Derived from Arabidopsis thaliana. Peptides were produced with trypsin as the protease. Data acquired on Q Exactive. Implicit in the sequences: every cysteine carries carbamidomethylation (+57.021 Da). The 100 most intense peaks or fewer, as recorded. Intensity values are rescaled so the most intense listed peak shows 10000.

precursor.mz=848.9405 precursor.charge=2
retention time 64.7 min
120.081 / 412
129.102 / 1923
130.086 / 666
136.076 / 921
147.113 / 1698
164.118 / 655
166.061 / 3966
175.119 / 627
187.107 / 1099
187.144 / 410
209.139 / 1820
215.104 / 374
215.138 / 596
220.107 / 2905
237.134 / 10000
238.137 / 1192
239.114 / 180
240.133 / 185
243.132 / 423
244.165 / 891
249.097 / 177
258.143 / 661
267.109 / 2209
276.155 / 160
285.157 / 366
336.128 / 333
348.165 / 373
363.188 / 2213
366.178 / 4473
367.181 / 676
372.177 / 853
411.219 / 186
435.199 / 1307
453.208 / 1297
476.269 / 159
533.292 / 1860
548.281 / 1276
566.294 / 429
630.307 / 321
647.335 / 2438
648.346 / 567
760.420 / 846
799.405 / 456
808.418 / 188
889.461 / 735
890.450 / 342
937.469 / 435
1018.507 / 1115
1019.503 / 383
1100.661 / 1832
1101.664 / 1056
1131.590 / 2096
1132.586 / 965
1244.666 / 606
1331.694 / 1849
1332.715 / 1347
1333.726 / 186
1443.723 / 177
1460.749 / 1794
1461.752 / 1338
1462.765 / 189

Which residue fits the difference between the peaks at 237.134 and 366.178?
Spacing 129.044 -> glutamate (E), residue mass 129.043.

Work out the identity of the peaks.
ion	m/z
y1 +K	147.113
y2 +E	276.155
y3 +S	363.188
y4 +L	476.269
y5 +G	533.292
y6 +N	647.335
y7 +I	760.420
y8 +E	889.461
y9 +E	1018.507
y10 +L	1131.590
y11 +I	1244.666
y12 +S	1331.694
y13 +E	1460.749
y14^2+ +H	799.405
b2 +VH	237.134
b3 +E	366.178
b4 +S	453.208
b5 +I	566.294
b7 +LE	808.418
b8 +E	937.469
y1-18	129.102
y1-17	130.086
y2-18	258.143
y6-17	630.307
y13-17	1443.723
b3-18	348.165
b4-18	435.199
b5-18	548.281
a2	209.139
LE-28 internal	215.138
HE-28 internal	239.114
LE internal	243.132
HE-18 internal	249.097
HE internal	267.109
ING internal	285.157
LEE internal	372.177
b2 M+1	238.137
b3 M+1	367.181
y9 M+1	1019.503
y10 M+1	1132.586
y13 M+1	1461.752
y13 M+2	1462.765

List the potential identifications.
VHESILEEINGLSEK (confidence 0.99)

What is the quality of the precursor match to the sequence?
The mass error is -0.9 ppm, as the calculated m/z is 848.9412.